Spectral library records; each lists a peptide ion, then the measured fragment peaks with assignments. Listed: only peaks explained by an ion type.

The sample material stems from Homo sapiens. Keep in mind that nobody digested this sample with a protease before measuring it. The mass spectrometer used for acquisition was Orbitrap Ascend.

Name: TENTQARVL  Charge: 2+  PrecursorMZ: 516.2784
132.102 2 y1
203.103 38 a2
213.088 3 b2-H2O
216.098 2 internal-NT
231.098 27 b2
231.171 3 y2
317.145 3 a3
327.129 3 b3-H2O
345.141 3 b3
387.272 9 y3
446.189 2 b4
458.309 22 y4
569.342 2 y5-NH3
586.368 20 y5
669.408 2 y6-H2O
687.416 26 y6
783.450 17 y7-H2O
784.361 3 b7-NH3
784.434 18 y7-NH3
801.460 100 y7
913.480 2 y8-NH3
930.500 4 y8
Confidence in the match: almost certain

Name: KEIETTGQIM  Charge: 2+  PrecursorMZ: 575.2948
150.058 22 y1
186.088 4 internal-GQ
240.134 3 b2-H2O
243.136 3 internal-EI
263.143 15 y2
287.134 3 internal-TGQ
371.193 4 b7-H2O^2
371.229 5 b3
388.183 4 internal-TTGQ
583.313 2 b5-H2O
601.320 4 b5
684.357 4 b6-H2O
702.366 14 b6
759.387 9 b7
859.448 5 a8
869.440 9 b8-H2O
870.428 7 b8-NH3
887.448 100 b8
972.540 3 a9
982.524 5 b9-H2O
983.508 6 b9-NH3
1000.531 34 b9
Confidence in the match: almost certain

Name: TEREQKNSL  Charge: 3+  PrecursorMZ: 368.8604
132.102 23 y1
203.103 57 a2
219.134 21 y2
231.097 11 b2
414.208 18 internal-REQ
434.716 16 b7-H2O^2
493.257 13 y8-H2O^2
542.308 10 internal-REQK
543.255 21 internal-EREQ
626.291 14 b5-H2O
644.305 17 b5
874.464 21 y7
986.492 64 y8-NH3
1003.515 100 y8
Confidence in the match: almost certain

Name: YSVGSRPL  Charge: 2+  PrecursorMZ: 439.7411
132.102 4 y1
136.076 70 imm Y
223.108 39 a2
229.154 7 y2
233.092 8 b2-H2O
251.103 16 b2
301.162 6 internal-GSR
332.160 4 b3-H2O
400.230 8 internal-VGSR
472.289 8 y4
529.310 100 y5
611.351 5 y6-NH3
628.378 82 y6
715.411 79 y7
Confidence in the match: almost certain

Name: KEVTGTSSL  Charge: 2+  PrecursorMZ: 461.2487
132.102 58 y1
141.066 14 internal-TG-H2O
147.077 10 internal-SS-CO
159.076 15 internal-TG
175.072 9 internal-SS
201.124 19 y2-H2O
219.134 88 y2
240.135 20 b2-H2O
258.145 15 b2
306.166 8 y3
339.202 9 b3-H2O
343.179 7 b7-H2O^2
357.214 28 b3
359.194 11 internal-VTGT
440.252 12 b4-H2O
458.261 24 b4
515.284 17 b5
547.271 7 y6-H2O
565.281 8 y6
598.320 34 b6-H2O
616.331 48 b6
675.364 16 a7
685.352 75 b7-H2O
703.365 52 b7
772.383 67 b8-H2O
790.394 100 b8
921.493 61 p
Confidence in the match: almost certain